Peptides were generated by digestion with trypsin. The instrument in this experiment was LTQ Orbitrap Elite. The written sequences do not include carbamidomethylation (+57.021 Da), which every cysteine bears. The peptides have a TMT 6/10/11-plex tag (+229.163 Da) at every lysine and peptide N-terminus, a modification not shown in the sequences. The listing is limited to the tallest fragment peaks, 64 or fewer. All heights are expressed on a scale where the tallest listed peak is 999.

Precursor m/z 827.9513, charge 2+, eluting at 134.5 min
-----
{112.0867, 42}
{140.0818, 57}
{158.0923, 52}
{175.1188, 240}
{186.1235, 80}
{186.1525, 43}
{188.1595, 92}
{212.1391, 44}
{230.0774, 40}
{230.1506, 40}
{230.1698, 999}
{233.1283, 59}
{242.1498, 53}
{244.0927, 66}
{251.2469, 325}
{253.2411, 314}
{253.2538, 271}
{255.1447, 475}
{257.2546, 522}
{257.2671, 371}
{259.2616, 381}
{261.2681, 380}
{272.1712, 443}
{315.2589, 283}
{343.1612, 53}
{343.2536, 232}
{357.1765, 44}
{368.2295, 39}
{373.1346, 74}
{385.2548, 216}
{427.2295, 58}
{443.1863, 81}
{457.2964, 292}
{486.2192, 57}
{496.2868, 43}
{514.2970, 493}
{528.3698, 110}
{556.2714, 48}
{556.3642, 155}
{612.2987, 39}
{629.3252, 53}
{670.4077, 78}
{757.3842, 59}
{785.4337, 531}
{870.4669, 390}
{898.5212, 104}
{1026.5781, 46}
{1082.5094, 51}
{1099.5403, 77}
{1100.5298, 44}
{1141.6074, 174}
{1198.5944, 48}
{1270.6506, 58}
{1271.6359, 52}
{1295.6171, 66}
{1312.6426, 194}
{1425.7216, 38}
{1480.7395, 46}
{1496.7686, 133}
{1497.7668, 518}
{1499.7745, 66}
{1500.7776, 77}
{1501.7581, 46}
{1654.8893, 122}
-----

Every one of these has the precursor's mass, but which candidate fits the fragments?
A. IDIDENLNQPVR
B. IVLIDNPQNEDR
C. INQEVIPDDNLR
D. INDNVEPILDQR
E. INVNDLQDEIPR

Which one? E, INVNDLQDEIPR.

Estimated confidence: 99%
Peak assignments:
ion	m/z
R-NH3 immonium	112.09
y1-NH3	158.09
y1	175.12
int ND	230.08
tag ion	230.17
int LQ	242.15
int QD	244.09
y2-NH3	255.14
y2	272.17
a1	315.26
int NDL	343.16
b1	343.25
int DLQ	357.18
y3-NH3	368.23
int QDE	373.13
y3	385.25
int NVND	443.19
b2	457.30
int LQDE	486.22
y4-H2O	496.29
y4	514.30
a3	528.37
b3	556.36
y5-NH3	612.30
y5	629.33
b4	670.41
y6	757.38
b5	785.43
y7	870.47
b6	898.52
b7	1026.58
y9-NH3	1082.51
y9	1099.54
b8	1141.61
y10	1198.59
b9	1270.65
y11-NH3	1295.62
y11	1312.64
precursor	1654.89